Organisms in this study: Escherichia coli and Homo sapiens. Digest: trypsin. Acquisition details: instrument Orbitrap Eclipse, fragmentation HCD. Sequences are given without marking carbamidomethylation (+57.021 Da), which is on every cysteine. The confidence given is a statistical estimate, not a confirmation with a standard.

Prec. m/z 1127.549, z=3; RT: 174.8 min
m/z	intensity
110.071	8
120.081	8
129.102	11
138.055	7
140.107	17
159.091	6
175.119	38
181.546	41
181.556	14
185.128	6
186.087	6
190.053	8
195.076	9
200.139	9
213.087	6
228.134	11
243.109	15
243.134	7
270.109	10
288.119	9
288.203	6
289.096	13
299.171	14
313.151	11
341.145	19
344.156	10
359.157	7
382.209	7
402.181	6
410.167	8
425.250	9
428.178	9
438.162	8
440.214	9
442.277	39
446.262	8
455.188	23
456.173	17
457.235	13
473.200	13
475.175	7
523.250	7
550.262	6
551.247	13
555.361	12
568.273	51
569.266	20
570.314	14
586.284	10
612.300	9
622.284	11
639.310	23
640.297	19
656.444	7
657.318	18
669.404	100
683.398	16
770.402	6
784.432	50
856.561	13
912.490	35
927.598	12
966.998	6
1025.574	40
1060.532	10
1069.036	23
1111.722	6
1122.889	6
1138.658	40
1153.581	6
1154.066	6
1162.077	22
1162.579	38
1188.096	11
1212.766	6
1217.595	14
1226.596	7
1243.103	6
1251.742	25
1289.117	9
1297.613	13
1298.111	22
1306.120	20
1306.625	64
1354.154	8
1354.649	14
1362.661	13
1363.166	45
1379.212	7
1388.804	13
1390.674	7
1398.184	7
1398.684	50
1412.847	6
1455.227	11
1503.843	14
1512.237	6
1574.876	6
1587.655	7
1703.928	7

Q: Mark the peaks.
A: y1 +R at 175.119, y4 +PAV at 442.277, y5 +L at 555.361, y6 +N at 669.404, y7 +N(deam) at 784.432, y8 +Q at 912.490, y9 +L at 1025.574, y10 +L at 1138.658, y11 +L at 1251.742, y12 +H at 1388.804, y17²⁺ at 966.998, y19²⁺ +GF at 1069.036, y20²⁺ +W at 1162.077, y22²⁺ +CQ at 1306.120, y23²⁺ +I at 1362.661, y24²⁺ +A at 1398.184, b3 +ETG at 288.119, b4 +A at 359.157, b5 +N at 473.200, b6 +L at 586.284, b7 +A at 657.318, b8 +I at 770.402, y4-NH3 at 425.250, y19-NH3²⁺ at 1060.532, y21-NH3²⁺ at 1217.595, y22-NH3²⁺ at 1297.613, y23-NH3²⁺ at 1354.154, b2-H2O at 213.087, b3-H2O at 270.109, b4-H2O at 341.145, b5-H2O at 455.188, b5-NH3 at 456.173, b6-H2O at 568.273, b7-H2O at 639.310, b7-NH3 at 640.297, int. LA at 185.128, int. AN at 186.087, int. NL-CO at 200.139, int. NL at 228.134, int. GAN at 243.109, int. CQ at 289.096, int. ANL at 299.171, int. TGAN at 344.156, int. ICQ at 402.181, int. N(deam)NLP at 440.214, int. CQW at 475.175, immonium H at 110.071, immonium F at 120.081, immonium W at 159.091, y20²⁺ isotope at 1162.579, y22-NH3²⁺ isotope at 1298.111, y23-NH3²⁺ isotope at 1354.649

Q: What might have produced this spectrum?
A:
1. ETGANLAICQWGFDDEANHLLLQN(deam)NLPAVR (confidence 0.98)

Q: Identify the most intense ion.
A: The annotation at m/z 669.404 is y6, which stands for the last 6 residues (NLPAVR), charge 1+.

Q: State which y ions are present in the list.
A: y1, y4, y5, y6, y7, y8, y9, y10, y11, y12, y17, y19, y20, y22, y23 and y24.